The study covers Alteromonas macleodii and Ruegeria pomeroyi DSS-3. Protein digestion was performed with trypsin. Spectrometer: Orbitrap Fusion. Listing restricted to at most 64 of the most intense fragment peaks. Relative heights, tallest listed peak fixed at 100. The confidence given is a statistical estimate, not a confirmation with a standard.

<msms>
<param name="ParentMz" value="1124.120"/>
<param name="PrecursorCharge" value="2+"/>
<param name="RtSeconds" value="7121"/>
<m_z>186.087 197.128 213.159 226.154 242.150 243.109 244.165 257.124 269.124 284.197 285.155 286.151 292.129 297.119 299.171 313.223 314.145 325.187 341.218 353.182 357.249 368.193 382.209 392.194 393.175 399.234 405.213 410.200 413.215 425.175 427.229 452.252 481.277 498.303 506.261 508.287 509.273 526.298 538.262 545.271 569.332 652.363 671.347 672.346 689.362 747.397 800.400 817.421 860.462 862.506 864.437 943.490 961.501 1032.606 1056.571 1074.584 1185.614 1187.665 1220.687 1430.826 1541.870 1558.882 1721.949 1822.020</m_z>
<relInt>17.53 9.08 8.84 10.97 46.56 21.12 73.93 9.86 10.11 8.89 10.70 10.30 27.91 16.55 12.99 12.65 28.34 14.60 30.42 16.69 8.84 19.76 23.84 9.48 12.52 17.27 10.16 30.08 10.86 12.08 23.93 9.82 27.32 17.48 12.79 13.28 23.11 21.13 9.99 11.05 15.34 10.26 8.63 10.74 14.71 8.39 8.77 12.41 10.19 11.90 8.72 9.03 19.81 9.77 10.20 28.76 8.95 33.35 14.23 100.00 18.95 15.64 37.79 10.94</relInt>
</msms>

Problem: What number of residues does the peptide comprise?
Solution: Peptide length = 21 residues.

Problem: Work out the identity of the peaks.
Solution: 244.165 y2 +PK, 357.249 y3 +I, 862.506 y7, 1032.606 y9 +GI, 1220.687 y11 +ST, 1430.826 y13 +PL, 1558.882 y14 +Q, 1721.949 y15 +Y, 186.087 b2 +GQ, 243.109 b3 +G, 314.145 b4 +A, 427.229 b5 +L, 526.298 b6 +V, 689.362 b7 +Y, 817.421 b8 +Q, 226.154 y2-H2O, 297.119 b4-NH3, 410.200 b5-NH3, 508.287 b6-H2O, 509.273 b6-NH3, 671.347 b7-H2O, 800.400 b8-NH3, 286.151 a4, 399.234 a5, 498.303 a6, 213.159 internal-LV, 242.150 internal-QL, 257.124 internal-QGA, 284.197 internal-ALV, 292.129 internal-YQ, 341.218 internal-GALV, 393.175 internal-TYQ, 405.213 internal-YQL, 506.261 internal-ITYQ, 569.332 internal-PLSTGI

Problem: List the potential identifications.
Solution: GQGALVYQPLSTGITYQLIPK (confidence 98%)

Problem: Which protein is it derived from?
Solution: Branched-chain amino acid ABC transporter, periplasmic branched-chain amino acid binding protein, putative (SPO3291, Q5LNC1, Ruegeria pomeroyi), residues 88 to 108.

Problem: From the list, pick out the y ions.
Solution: y2, y3, y7, y9, y11, y13, y14 and y15.

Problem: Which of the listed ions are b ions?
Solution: b2, b3, b4, b5, b6, b7 and b8.